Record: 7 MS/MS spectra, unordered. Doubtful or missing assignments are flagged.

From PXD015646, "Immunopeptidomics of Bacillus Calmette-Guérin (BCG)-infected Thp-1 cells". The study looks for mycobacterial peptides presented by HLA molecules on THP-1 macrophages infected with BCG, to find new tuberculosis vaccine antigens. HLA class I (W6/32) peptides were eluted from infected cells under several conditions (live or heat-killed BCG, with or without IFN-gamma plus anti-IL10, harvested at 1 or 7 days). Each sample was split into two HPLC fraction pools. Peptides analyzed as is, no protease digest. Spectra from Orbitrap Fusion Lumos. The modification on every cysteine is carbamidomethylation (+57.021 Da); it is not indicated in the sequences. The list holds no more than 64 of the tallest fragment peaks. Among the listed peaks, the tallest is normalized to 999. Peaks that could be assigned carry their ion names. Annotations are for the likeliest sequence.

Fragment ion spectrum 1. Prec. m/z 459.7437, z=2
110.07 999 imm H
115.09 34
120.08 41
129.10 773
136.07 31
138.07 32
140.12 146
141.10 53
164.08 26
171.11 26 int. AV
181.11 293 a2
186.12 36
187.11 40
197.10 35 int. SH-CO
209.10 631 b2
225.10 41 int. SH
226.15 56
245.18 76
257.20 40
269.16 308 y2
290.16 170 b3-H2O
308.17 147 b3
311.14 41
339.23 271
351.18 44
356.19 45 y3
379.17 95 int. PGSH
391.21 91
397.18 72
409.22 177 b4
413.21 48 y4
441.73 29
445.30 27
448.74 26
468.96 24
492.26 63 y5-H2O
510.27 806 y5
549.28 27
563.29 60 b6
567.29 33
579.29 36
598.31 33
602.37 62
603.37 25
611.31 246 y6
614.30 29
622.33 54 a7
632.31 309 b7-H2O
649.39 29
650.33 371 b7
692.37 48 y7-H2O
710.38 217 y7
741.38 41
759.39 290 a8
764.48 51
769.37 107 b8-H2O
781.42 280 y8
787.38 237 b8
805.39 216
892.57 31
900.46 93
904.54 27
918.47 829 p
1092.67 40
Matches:
- HAVTPGSHI (0.99)
Monoisotopic mass: 917.4719 Da | Precursor mass error: +1.0 ppm | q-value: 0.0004 | Protein: Inactive histone-lysine N-methyltransferase 2E (KMT2E, Q8IZD2)

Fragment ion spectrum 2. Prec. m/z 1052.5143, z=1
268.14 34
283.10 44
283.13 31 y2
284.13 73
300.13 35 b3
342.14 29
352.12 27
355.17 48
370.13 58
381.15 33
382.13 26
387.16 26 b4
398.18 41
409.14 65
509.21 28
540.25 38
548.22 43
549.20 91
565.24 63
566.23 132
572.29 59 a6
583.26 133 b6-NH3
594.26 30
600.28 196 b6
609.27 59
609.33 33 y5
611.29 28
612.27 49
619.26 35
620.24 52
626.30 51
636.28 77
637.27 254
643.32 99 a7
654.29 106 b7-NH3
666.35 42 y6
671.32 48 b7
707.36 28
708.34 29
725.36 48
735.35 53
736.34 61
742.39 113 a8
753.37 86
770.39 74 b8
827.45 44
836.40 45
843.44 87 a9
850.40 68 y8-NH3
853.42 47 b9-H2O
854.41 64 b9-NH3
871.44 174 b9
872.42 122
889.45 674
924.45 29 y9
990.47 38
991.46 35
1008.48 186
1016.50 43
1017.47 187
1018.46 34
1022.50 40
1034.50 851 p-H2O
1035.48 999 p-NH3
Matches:
- QGNSGRAVTY (0.99)
Monoisotopic mass: 1051.5047 Da | Precursor mass error: +2.2 ppm | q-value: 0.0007 | Protein: Urokinase plasminogen activator surface receptor (PLAUR, Q03405)

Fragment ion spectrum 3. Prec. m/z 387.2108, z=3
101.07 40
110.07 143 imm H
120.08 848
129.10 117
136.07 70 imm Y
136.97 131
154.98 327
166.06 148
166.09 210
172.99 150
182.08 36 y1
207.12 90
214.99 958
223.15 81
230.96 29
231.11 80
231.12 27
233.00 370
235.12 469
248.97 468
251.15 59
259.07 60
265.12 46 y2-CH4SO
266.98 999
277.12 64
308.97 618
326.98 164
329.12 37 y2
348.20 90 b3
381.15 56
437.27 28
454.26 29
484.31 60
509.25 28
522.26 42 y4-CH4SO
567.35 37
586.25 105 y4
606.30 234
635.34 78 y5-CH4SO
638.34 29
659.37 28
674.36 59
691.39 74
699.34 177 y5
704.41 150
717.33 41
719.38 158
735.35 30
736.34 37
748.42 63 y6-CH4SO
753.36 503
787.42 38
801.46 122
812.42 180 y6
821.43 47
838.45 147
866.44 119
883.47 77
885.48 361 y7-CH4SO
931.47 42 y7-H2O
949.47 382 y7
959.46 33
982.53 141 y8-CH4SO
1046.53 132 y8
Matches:
- IPHILKEM(+15.99)Y (0.90)
Monoisotopic mass: 1158.6107 Da | Precursor mass error: -0.1 ppm | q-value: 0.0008 | Protein: Eukaryotic translation initiation factor 5 (EIF5, P55010)

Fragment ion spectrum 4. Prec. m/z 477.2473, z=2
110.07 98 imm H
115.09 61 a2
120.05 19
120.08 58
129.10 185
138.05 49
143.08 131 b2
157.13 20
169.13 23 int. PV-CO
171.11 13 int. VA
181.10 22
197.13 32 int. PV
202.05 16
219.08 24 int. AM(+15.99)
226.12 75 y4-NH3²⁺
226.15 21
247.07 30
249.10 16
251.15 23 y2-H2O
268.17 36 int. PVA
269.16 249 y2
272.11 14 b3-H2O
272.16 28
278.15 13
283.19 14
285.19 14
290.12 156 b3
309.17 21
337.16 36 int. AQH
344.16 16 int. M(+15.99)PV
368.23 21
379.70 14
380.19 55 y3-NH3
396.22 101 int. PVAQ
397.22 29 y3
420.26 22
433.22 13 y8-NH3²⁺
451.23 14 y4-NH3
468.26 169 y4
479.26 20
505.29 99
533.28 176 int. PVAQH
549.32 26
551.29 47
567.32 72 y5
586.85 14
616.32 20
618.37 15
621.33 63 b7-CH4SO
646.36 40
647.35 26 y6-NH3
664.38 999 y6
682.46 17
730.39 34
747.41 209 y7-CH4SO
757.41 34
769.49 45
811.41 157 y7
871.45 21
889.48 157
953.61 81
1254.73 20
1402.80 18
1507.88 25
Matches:
- AAM(+15.99)PVAQHL (0.99)
Monoisotopic mass: 952.4800 Da | Precursor mass error: +0.0 ppm | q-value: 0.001 | Protein: 2-hydroxyacyl-CoA lyase 2 (ILVBL, A1L0T0)

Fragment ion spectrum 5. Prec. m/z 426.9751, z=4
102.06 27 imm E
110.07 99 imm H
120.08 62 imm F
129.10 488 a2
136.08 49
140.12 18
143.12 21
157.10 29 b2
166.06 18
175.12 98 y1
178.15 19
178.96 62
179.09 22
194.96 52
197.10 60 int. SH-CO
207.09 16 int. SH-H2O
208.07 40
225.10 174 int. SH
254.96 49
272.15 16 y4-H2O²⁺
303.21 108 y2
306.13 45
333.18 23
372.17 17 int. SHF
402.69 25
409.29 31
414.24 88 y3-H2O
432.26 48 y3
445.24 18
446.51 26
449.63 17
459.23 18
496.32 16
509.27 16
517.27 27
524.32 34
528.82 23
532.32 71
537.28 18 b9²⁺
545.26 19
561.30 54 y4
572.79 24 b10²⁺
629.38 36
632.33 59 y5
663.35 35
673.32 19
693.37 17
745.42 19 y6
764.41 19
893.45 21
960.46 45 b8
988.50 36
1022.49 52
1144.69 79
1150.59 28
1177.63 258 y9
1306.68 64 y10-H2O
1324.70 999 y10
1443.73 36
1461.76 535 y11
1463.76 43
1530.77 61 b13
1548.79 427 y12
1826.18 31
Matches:
- GVSHFFRELAEEKR (0.99)
Monoisotopic mass: 1703.8744 Da | Precursor mass error: -1.8 ppm | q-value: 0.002 | Protein: Ferritin light chain (FTL, P02792)

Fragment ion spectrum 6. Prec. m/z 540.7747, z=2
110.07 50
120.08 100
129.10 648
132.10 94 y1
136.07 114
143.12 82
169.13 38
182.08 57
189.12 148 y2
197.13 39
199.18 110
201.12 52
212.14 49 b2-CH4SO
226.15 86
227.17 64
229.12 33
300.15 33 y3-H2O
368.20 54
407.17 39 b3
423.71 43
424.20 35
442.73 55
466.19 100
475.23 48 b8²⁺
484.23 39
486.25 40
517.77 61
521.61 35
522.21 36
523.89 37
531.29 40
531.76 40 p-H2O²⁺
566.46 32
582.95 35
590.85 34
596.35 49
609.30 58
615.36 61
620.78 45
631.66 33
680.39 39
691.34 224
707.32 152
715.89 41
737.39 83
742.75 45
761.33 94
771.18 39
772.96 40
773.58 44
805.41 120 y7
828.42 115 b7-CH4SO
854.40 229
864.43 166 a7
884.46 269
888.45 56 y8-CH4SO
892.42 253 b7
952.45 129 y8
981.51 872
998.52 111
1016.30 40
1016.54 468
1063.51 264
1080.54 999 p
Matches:
- KM(+15.99)MKDLEGL (0.80)
- KMM(+15.99)KDLEGL (0.10)
The fragments leave the site open.
Protein: Stromal interaction molecule 1 (STIM1, Q13586)

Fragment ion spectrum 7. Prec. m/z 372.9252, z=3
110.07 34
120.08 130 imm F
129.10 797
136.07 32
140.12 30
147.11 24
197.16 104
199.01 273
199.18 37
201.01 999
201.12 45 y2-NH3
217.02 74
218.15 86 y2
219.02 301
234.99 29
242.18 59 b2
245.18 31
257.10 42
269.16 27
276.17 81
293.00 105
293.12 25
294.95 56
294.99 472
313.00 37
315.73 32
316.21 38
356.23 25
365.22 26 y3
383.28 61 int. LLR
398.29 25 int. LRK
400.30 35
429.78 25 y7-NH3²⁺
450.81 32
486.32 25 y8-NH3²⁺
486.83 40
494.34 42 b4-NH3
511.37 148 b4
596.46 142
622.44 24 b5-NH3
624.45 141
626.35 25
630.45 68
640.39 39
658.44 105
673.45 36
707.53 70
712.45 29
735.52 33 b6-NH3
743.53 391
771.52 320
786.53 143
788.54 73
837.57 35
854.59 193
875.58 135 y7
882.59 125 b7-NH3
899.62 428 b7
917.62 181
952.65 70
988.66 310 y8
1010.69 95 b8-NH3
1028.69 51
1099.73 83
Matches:
- KLLRKIFKA (0.90)
Monoisotopic mass: 1115.7543 Da | Precursor mass error: -0.5 ppm